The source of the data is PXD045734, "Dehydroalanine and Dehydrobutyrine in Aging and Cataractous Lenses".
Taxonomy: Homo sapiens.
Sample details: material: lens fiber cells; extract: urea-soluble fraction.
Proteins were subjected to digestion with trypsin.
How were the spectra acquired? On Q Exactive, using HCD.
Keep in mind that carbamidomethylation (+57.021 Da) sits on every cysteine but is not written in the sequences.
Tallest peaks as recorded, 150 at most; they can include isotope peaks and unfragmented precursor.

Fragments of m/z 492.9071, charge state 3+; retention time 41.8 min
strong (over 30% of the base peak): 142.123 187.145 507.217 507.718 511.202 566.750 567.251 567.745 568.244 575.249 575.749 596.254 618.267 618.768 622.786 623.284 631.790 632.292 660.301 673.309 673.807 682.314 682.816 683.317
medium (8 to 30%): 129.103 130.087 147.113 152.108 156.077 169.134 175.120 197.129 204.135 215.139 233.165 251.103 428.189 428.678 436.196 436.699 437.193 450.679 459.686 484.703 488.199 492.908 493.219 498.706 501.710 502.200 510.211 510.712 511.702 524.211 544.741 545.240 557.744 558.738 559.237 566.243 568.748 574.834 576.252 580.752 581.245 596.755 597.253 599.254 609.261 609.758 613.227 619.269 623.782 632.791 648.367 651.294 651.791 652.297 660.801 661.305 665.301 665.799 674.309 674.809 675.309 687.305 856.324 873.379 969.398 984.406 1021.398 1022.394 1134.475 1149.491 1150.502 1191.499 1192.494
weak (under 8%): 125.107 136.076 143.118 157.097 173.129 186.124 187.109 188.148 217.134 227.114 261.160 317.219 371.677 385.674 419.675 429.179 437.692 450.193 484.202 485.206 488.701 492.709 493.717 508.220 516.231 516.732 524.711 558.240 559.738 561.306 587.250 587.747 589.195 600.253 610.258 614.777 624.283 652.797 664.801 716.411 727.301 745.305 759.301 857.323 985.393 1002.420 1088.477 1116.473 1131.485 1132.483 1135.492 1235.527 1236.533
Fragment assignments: 147.113 y1+, 204.135 y2+, 317.219 y3+, 873.379 y7+, 437.193 y7++, 1002.420 y8+, 501.710 y8++, 1149.491 y9+, 575.249 y9++, 631.790 y10++, 682.314 y11++, 215.139 b2+, 129.103 y1-H2O+, 130.087 y1-NH3+, 186.124 y2-H2O+, 187.109 y2-NH3+, 561.306 y5-NH3+, 428.189 y7-H2O++, 428.678 y7-NH3++, 984.406 y8-H2O+, 985.393 y8-NH3+, 1131.485 y9-H2O+, 566.243 y9-H2O++, 622.786 y10-H2O++, 673.309 y11-H2O++, 673.807 y11-NH3++, 197.129 b2-H2O+, 187.145 a2+, 492.908 parent+++, 188.148 a2+ iso1, 429.179 y7-NH3++ iso1, 437.692 y7++ iso1, 575.749 y9++ iso1, 576.252 y9++ iso2, 623.284 y10-H2O++ iso1, 623.782 y10-H2O++ iso2, 624.283 y10-H2O++ iso3, 632.292 y10++ iso1, 632.791 y10++ iso2, 674.309 y11-NH3++ iso1, 674.809 y11-NH3++ iso2, 675.309 y11-NH3++ iso3, 682.816 y11++ iso1, 683.317 y11++ iso2, 1132.483 y9-H2O+ iso1, 1150.502 y9+ iso1
Assignment: LTIFEQENFLGK and a calcium ion in place of two protons (+37.947 Da), position not fixed by the fragments - good
Source protein: Beta-crystallin A4 (CRYBA4, P53673)
Organism: Homo sapiens
Observed mass: 1475.699 Da